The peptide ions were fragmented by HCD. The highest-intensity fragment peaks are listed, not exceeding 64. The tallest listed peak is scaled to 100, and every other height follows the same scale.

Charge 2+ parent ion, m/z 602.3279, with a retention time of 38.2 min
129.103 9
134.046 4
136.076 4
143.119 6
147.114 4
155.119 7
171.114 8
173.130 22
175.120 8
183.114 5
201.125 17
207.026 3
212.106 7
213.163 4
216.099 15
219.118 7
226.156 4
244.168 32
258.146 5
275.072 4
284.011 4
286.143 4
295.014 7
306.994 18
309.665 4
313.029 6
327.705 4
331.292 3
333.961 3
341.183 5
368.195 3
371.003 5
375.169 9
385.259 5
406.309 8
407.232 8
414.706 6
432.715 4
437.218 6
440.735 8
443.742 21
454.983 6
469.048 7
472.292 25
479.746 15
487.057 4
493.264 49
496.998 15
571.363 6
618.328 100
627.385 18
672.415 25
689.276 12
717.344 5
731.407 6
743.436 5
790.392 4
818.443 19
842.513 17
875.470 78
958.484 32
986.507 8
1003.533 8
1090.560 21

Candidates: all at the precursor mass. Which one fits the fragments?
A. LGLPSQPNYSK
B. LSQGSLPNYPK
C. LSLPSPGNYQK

B, sequence LSQGSLPNYPK.

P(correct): 0.99
Labelled peaks: y1-H2O (129.103) | imm Y (136.076) | y1 (147.114) | a2 (173.130) | b2-H2O (183.114) | b2 (201.125) | int. PN (212.106) | int. SQ (216.099) | y2-H2O (226.156) | y2 (244.168) | int. GSL (258.146) | y5²⁺ (309.665) | b4-H2O (368.195) | int. PNY (375.169) | y3 (407.232) | y9-H2O²⁺ (493.264) | y5 (618.328) | y6 (731.407) | y7 (818.443) | y8 (875.470) | y9-NH3 (986.507) | y9 (1003.533) | y10 (1090.560)